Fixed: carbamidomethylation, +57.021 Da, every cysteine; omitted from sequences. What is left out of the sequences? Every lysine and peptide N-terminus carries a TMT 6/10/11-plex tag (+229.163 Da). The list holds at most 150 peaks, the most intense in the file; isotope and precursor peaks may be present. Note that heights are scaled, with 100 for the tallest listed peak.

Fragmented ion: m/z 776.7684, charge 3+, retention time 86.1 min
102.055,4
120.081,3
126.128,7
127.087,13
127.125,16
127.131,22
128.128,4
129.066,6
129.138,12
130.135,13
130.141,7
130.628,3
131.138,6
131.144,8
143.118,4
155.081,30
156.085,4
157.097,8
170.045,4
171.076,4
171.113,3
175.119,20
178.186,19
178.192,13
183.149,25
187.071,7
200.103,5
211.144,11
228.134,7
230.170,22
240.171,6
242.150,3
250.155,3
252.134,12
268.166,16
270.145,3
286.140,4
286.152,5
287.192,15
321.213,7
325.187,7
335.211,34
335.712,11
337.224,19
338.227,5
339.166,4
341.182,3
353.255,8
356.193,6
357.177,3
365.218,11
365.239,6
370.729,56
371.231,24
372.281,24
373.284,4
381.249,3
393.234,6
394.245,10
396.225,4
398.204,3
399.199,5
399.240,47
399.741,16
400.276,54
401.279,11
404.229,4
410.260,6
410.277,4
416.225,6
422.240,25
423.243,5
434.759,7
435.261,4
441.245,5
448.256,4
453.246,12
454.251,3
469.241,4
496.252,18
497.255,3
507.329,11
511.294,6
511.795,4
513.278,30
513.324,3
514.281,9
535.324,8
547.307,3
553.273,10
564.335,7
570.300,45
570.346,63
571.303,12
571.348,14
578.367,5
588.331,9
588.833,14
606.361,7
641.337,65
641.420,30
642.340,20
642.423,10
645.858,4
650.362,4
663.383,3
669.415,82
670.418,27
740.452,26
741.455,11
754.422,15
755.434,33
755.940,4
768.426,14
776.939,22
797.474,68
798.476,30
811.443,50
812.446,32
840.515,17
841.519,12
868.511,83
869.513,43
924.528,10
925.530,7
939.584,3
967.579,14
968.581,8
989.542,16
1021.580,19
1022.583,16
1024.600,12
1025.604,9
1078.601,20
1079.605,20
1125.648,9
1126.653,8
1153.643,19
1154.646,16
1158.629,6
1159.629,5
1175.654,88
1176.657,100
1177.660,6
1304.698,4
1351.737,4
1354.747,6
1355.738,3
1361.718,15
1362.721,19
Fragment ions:
175.119,y1 +R
416.225,y4 +P(+15.99)GA
513.278,y5 +P
570.300,y6 +G
641.337,y7 +A
754.422,y8 +I
811.443,y9 +G
924.528,y10 +L
1021.580,y11 +P
511.294,y11^2
1078.601,y12 +G
1175.654,y13 +P
588.331,y13^2
1304.698,y14 +E
1361.718,y15 +G
287.192,b1 +G
400.276,b2 +L
513.324,b3 +P(+15.99)
570.346,b4 +G
669.415,b5 +V
740.452,b6 +A
797.474,b7 +G
868.511,b8 +A
967.579,b9 +V
1024.600,b10 +G
1153.643,b11 +E
286.152,y3-NH3
399.199,y4-NH3
200.103,y4-NH3^2
496.252,y5-NH3
553.273,y6-NH3
1158.629,y13-NH3
372.281,a2
641.420,a5
840.515,a8
939.584,a9
1125.648,a11
127.087,PG-CO internal
129.066,AG internal
143.118,VA-CO internal
155.081,PG internal
157.097,GV internal
171.076,P(+15.99)G internal
171.113,VA internal
183.149,PL-CO internal
187.071,GE internal
211.144,PL internal
228.134,GVA internal
242.150,GIA internal
252.134,PGP internal
268.166,GPL internal
270.145,P(+15.99)GV internal
286.140,VGE internal
325.187,GPLG internal
339.166,AGPP(+15.99) internal
341.182,P(+15.99)GVA internal
357.177,AVGE internal
365.218,PGPL internal
381.249,PLGI internal
398.204,P(+15.99)GVAG internal
422.240,PGPLG internal
469.241,P(+15.99)GVAGA internal
535.324,PGPLGI internal
102.055,imm E
230.170,whole tag
126.128,reporter ion
127.125,reporter ion
127.131,reporter ion
128.128,reporter ion
129.138,reporter ion
130.135,reporter ion
130.141,reporter ion
131.138,reporter ion
131.144,reporter ion
156.085,PG internal 13C
373.284,a2 13C
401.279,b2 13C
423.243,PGPLG internal 13C
497.255,y5-NH3 13C
511.795,y11^2 13C
514.281,y5 13C
571.303,y6 13C
571.348,b4 13C
588.833,y13^2 13C
642.340,y7 13C
642.423,a5 13C
670.418,b5 13C
741.455,b6 13C
798.476,b7 13C
812.446,y9 13C
841.519,a8 13C
869.513,b8 13C
925.530,y10 13C
968.581,b9 13C
1022.583,y11 13C
1025.604,b10 13C
1079.605,y12 13C
1126.653,a11 13C
1154.646,b11 13C
1159.629,y13-NH3 13C
1176.657,y13 13C
1177.660,y13 13C2
1362.721,y15 13C
Possible peptides:
#1 GLP(+15.99)GVAGAVGEPGPLGIAGPP(+15.99)GAR, probability 0.75
#2 none of these, probability 0.25

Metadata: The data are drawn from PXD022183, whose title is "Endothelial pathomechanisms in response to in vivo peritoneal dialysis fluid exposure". Derived from Homo sapiens. Micro-dissected arteriolar rings lysed in urea/thiourea/CHAPS buffer, FASP tryptic digestion, TMT 10-plex labelling, pooled, high-pH reverse-phase offline fractionation, low-pH nano-LC-MS/MS with data-dependent top-15 HCD on Orbitrap. enzyme=trypsin. The instrument in this experiment was Q Exactive; ions were fragmented by HCD.